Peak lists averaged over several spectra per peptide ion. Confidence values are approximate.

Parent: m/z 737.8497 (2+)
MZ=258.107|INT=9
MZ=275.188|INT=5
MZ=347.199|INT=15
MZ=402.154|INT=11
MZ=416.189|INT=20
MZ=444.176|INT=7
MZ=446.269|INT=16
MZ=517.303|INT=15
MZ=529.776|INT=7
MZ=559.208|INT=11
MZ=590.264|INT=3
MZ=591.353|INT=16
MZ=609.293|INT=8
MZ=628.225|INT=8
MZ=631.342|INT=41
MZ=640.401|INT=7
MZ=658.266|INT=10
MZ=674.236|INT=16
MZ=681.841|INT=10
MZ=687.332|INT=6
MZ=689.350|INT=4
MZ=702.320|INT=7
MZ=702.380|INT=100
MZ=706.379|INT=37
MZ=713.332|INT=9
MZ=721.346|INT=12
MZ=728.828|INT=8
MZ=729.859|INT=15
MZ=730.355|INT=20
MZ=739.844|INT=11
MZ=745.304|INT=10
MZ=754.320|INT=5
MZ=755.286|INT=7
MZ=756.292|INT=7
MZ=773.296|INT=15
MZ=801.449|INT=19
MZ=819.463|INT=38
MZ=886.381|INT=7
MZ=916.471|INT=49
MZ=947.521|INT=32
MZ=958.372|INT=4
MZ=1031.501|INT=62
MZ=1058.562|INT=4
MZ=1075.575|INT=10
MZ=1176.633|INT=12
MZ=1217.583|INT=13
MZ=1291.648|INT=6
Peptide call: AADWDDVANAVTAR
Assignment confidence: very strong, 99%
Also possible: none
Mods: none | Molecular formula: C62H95N19O23 | Explained intensity: 59%
Interpreted peaks: 258.107 b3, 347.199 y3, 416.189 a4, 444.176 b4, 446.269 y4, 517.303 y5, 559.208 b5, 609.293 y11^2+, 631.342 y6, 674.236 b6, 702.320 y13^2+, 702.380 y7, 728.828 p-18^2+, 745.304 a7, 755.286 b7-18, 773.296 b7, 801.449 y8, 916.471 y9, 958.372 b9, 1031.501 y10, 1217.583 y11

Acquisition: Taxon: Zea mays. Ions fragmented via CID.